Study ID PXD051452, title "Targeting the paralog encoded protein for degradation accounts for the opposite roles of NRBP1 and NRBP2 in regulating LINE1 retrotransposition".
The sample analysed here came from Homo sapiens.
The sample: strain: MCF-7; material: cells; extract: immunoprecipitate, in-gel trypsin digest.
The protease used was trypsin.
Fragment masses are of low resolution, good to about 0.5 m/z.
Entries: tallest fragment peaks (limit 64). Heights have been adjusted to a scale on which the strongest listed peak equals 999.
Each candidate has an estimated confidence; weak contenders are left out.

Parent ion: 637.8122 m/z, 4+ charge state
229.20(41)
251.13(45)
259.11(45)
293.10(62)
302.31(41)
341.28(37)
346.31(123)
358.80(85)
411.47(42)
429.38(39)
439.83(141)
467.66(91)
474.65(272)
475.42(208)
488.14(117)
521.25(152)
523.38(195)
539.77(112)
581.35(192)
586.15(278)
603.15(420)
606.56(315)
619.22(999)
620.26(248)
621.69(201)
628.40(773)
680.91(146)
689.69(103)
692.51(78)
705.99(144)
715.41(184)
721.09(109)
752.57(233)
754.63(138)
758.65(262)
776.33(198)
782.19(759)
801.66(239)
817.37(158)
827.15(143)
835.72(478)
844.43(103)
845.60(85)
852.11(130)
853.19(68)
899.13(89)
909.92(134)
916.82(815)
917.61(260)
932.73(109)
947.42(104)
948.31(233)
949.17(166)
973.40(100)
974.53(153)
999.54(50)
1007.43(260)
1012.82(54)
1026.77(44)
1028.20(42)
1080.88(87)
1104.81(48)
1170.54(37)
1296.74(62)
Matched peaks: 302.31: y6++, 358.80: y7++, 439.83: b8++, 521.25: b9++, 603.15: y6, 606.56: y15+++, 680.91: y12-H2O++, 689.69: y12++, 754.63: y13++, 801.66: b21+++, 835.72: y14++, 909.92: y15++, 916.82: b15++, 973.40: b16++, 974.53: y9, 1080.88: b18++, 1170.54: b10
Leading candidate: SRAEAESM(ox)YQ(deam)IKYEELQSLAGK
Est. probability: 0.95
Chemical formula: C109H174N28O40S; Calculated monoisotopic mass: 2547.2163 Da; Mass error: +1.3 ppm; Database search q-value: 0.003; From protein: Keratin, type II cytoskeletal 8 (KRT8, P05787); Residues: 274-295; Observed mass: 2547.220 Da; Order not shown by the fragments: S1-S7, I11-Y13, Q17-S18, L19-G21